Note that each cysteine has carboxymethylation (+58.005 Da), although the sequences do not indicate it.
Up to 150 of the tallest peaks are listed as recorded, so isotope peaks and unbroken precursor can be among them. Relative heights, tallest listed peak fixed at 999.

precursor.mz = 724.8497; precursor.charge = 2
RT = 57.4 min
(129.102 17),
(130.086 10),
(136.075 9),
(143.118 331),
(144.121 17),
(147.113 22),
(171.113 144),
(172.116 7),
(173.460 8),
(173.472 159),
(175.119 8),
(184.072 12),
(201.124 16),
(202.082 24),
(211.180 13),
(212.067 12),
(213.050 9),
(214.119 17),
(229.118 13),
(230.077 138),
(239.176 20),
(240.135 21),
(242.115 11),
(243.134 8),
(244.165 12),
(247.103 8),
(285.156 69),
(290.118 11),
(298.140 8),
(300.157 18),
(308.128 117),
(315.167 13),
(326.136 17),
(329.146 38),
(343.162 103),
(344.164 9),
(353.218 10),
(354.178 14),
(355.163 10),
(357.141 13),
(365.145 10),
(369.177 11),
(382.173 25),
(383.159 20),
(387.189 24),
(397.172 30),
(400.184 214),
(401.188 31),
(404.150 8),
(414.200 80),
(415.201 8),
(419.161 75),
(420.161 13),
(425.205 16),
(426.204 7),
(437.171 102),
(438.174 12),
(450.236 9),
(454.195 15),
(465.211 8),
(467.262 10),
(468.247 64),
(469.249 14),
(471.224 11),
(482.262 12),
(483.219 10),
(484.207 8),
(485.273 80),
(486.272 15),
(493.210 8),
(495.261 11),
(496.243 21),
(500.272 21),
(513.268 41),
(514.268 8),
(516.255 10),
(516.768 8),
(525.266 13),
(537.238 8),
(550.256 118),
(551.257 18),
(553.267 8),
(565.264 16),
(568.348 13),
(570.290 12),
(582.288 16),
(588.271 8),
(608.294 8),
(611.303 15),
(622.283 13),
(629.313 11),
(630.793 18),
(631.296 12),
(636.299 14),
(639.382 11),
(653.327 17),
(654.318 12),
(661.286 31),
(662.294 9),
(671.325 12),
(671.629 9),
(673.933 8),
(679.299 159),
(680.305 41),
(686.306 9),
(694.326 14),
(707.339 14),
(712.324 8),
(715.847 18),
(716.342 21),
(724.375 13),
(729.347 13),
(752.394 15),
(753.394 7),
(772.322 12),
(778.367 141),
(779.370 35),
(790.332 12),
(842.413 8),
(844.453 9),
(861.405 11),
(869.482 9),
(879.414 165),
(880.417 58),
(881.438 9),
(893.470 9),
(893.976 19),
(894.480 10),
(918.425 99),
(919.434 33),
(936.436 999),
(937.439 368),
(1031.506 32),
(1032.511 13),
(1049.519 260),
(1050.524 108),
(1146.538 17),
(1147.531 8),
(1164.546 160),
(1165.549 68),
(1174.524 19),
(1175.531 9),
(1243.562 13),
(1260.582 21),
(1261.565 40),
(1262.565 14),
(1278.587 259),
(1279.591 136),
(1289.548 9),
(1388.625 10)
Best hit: AVNDLGTVEIECK
Probability correct: 99%
Mods: only the fixed ones; Molecular formula: C60H101N15O24S; Calculated monoisotopic mass: 1447.6865 Da; Mass error: -1.1 ppm; Intensity explained: 82%; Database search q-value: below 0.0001; Observed mass: 1447.685 Da
Identified fragments:
m/z 129.10: y1-H2O
m/z 130.09: y1-NH3
m/z 143.12: a2
m/z 144.12: a2 M+1
m/z 147.11: y1
m/z 171.11: b2
m/z 172.12: b2 M+1
m/z 201.12: int TV
m/z 202.08: int ND-CO
m/z 214.12: int VN
m/z 229.12: int DL
m/z 230.08: int ND
m/z 243.13: int EI
m/z 285.16: b3
m/z 290.12: y2-H2O
m/z 308.13: y2
m/z 329.15: int VND
m/z 343.16: int NDL
m/z 344.16: int NDL M+1
m/z 382.17: b4-H2O
m/z 383.16: b4-NH3
m/z 387.19: int DLGT
m/z 400.18: b4
m/z 401.19: b4 M+1
m/z 404.15: int IEC
m/z 419.16: y3-H2O
m/z 420.16: y3-H2O M+1
m/z 437.17: y3
m/z 438.17: y3 M+1
m/z 485.27: a5
m/z 495.26: b5-H2O
m/z 496.24: b5-NH3
m/z 513.27: b5
m/z 514.27: b5 M+1
m/z 516.26: y9-H2O++
m/z 525.27: y9++
m/z 550.26: y4
m/z 551.26: y4 M+1
m/z 553.27: b6-NH3
m/z 570.29: b6
m/z 630.79: y11-H2O++
m/z 631.30: y11-H2O++ M+1
m/z 653.33: b7-H2O
m/z 661.29: y5-H2O
m/z 662.29: y5-H2O M+1
m/z 679.30: y5
m/z 680.31: y5 M+1
m/z 715.85: parent-H2O++
m/z 716.34: parent-NH3++
m/z 752.39: b8-H2O
m/z 753.39: b8-H2O M+1
m/z 778.37: y6
m/z 779.37: y6 M+1
m/z 861.41: y7-H2O
m/z 879.41: y7
m/z 880.42: y7 M+1
m/z 881.44: b9-H2O
m/z 918.43: y8-H2O
m/z 919.43: y8-H2O M+1
m/z 936.44: y8
m/z 937.44: y8 M+1
m/z 1031.51: y9-H2O
m/z 1032.51: y9-H2O M+1
m/z 1049.52: y9
m/z 1050.52: y9 M+1
m/z 1146.54: y10-H2O
m/z 1147.53: y10-H2O M+1
m/z 1164.55: y10
m/z 1165.55: y10 M+1
m/z 1260.58: y11-H2O
m/z 1261.57: y11-NH3
m/z 1262.57: y11-NH3 M+1
m/z 1278.59: y11
m/z 1279.59: y11 M+1

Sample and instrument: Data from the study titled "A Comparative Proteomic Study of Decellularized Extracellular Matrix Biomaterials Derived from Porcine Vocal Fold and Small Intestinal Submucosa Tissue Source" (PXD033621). Sample origin: Sus scrofa. Experimental condition: material: vocal fold; treatment: native (not decellularized). Enzyme: trypsin. Instrument used: Orbitrap Fusion.